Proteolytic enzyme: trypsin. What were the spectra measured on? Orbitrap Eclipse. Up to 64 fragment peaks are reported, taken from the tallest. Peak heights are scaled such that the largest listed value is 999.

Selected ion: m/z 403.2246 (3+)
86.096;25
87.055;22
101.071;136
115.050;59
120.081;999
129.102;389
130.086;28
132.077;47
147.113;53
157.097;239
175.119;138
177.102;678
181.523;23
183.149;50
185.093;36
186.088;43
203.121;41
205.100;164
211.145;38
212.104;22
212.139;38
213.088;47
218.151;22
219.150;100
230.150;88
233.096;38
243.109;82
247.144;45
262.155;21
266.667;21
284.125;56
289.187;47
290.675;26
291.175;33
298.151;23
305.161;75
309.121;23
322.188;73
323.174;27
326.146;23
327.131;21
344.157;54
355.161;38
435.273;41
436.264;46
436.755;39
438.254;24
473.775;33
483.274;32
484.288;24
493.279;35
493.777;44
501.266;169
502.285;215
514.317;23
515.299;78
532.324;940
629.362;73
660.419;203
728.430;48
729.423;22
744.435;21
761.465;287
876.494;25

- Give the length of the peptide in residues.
  Peptide length = 11 residues.

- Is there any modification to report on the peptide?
  No reportable modification.

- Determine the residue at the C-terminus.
  Arginine, R.

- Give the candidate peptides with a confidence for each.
  1. GFGGQTKPIFR: confident, 99%

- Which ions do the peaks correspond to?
  L/I immonium 86.10; int. GG-CO 87.06; Q immonium 101.07; int. GG 115.05; F immonium 120.08; y1 175.12; a2 177.10; int. PI-CO 183.15; int. GQ 186.09; b2 205.10; int. PI 211.15; int. TK-H2O 212.14; int. TK 230.15; int. GGQ 243.11; y4 2+ 266.67; y2-NH3 305.16; y2 322.19; int. GGQT 344.16; y3 435.27; y7-H2O 2+ 436.26; y7-NH3 2+ 436.76; y8 2+ 473.78; y9-H2O 2+ 493.28; y9-NH3 2+ 493.78; y9 2+ 502.29; y4-H2O 514.32; y4-NH3 515.30; y4 532.32; y5 660.42; y6-NH3 744.44; y6 761.47
Likely interfering peptide: TMVFVKPDAAK/3 at m/z 402.89, with y1 147.11; y2 218.15; b2 233.10; y3 289.19; y5 501.27; y6 629.36; y7 728.43